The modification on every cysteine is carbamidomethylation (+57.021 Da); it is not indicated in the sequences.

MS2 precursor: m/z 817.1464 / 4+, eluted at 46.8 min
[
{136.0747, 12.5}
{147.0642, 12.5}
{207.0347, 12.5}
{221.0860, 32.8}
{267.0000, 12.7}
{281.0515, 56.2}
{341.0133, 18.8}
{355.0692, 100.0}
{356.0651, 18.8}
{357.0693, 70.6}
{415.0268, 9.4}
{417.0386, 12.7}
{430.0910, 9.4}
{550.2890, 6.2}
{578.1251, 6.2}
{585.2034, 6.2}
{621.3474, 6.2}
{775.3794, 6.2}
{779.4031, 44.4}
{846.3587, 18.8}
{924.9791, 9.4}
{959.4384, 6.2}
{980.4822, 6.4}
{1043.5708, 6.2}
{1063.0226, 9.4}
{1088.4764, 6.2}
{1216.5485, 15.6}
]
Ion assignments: y4 550.2890, y5 621.3474, y7 779.4031, b7 846.3587, b8 959.4384, b9 1088.4764, b11 1216.5485
Plausible peptides: {"LQACQNMIEAGIDALIVCGGDGSLTGADLFR": "weak, 60%", "none of these": "weak, 40%"}
Neutral mass: 3264.556 Da

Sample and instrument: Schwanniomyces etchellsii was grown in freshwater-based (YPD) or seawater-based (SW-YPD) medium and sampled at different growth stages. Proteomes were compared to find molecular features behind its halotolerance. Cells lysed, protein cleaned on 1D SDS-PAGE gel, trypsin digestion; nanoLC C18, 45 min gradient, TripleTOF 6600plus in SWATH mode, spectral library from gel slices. Recorded for this sample: organism: Schwanniomyces etchellsii; strain: CECT 11406; material: yeast cells. Protein cleavage by trypsin. Spectra were acquired on TripleTOF 6600+.